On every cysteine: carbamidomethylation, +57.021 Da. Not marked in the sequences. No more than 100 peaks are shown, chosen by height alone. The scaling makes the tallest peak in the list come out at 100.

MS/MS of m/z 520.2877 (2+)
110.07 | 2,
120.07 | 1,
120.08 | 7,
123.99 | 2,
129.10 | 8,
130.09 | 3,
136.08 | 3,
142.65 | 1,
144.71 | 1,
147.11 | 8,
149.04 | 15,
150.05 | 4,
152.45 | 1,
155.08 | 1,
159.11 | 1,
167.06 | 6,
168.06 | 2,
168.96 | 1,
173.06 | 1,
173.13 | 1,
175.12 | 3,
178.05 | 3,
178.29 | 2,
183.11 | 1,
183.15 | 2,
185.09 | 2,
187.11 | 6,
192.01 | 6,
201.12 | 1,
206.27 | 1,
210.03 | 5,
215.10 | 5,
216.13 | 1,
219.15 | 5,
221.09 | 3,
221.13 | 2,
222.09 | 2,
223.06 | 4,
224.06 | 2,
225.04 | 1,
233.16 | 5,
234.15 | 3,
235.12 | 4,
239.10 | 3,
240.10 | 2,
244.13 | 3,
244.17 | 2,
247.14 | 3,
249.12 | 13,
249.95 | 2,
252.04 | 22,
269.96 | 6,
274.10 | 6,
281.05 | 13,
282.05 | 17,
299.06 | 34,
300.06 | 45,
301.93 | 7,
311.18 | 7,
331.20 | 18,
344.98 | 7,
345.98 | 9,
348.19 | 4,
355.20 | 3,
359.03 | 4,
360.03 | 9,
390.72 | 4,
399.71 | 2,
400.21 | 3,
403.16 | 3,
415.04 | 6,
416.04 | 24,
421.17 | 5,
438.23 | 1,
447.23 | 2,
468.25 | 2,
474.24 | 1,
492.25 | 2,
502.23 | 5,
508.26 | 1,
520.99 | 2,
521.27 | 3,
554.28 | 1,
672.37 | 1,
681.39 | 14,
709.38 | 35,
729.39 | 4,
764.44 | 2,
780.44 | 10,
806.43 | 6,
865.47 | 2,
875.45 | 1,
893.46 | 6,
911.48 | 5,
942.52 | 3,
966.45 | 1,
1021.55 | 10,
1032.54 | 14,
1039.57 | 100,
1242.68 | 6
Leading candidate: PGRPGPFPSK, 0.98
Elemental formula: C48H74N14O12; Source protein: Protein PRRC2C (PRRC2C, Q9Y520); Residues: 426-435; Species: Homo sapiens; Peptide ends: one end was not made by the enzyme; Residues whose order the peaks leave open: P4-F7
Annotation:
1039.57: precursor
709.38: b7
331.20: y3
681.39: a7
147.11: y1
129.10: y1-H2O
120.08: Imm-F
311.18: b3
893.46: b9
806.43: b8
729.39: y7
130.09: y1-NH3
355.20: b7^2+
234.15: y2
942.52: y9
865.47: a9
447.23: b9^2+
438.23: b9-H2O^2+
216.13: y2-H2O
875.45: b9-H2O
155.08: b2

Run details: Species in the dataset: Homo sapiens and Mus musculus. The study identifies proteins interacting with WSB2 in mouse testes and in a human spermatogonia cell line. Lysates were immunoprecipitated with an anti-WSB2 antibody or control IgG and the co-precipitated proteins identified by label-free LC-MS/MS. Conditions of this sample: material: spermatogonia cell line lysate; treatment: anti-WSB2 pull-down. Peptides were generated by digestion with trypsin. Instrument used: Orbitrap Fusion Lumos. Fragments with a clear isotope pattern were recalculated as singly charged ions.